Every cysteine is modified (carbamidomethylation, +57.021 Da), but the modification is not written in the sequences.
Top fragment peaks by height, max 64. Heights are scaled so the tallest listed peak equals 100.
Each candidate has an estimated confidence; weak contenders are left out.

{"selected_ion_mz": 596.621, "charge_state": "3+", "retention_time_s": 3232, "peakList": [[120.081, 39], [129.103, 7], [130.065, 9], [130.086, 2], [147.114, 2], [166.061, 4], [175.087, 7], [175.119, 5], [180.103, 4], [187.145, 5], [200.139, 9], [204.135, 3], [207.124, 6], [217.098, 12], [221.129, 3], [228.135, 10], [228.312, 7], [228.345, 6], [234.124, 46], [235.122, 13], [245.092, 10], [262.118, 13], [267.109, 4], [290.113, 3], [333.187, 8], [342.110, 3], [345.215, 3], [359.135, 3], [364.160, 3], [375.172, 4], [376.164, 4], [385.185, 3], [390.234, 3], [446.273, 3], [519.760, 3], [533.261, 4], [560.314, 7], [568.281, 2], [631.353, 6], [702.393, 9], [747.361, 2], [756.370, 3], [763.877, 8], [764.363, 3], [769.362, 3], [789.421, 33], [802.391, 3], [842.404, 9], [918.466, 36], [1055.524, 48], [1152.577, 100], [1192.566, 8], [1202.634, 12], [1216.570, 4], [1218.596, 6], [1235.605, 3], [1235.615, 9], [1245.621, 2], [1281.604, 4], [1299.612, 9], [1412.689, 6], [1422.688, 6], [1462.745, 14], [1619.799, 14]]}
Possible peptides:
- NFNIM[Oxidation]PHESAANLSAR: 99%
Molecular formula: C75H118N24O25S; Calculated mass: 1786.8421 Da; Bonds covered: 13 of 15; From protein: LysM domain/BON superfamily protein (NCTC10529_01113, A0AAX2J3G1); Position in protein: 267-282; Taxon: Kingella kingae; Neutral mass: 1786.841 Da; Residues whose order the peaks leave open: N1-F2, S14-A15
Identified fragments: 120.081 immonium F, 175.119 y1, 200.139 int. NI-CO, 228.135 int. NI, 234.124 a2, 245.092 b2-NH3, 262.118 b2, 267.109 int. HE, 333.187 y3, 359.135 b3-NH3, 364.160 int. PHE, 375.172 int. NIM[Oxidation], 376.164 b3, 446.273 y4, 560.314 y5, 568.281 y11-NH3^2, 631.353 y6, 702.393 y7, 763.877 y14^2, 789.421 y8, 918.466 y9, 1055.524 y10, 1152.577 y11, 1235.615 y12-CH4SO, 1281.604 y12-H2O, 1299.612 y12, 1412.689 y13, 1462.745 y14-CH4SO

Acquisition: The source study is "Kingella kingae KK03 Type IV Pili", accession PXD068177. This one is from Kingella kingae PYKK081. Experimental condition: strain: KK03; genotype: wild type; material: purified type IV pili; medium: chocolate agar. Protease: trypsin. Instrument = Orbitrap Exploris 480.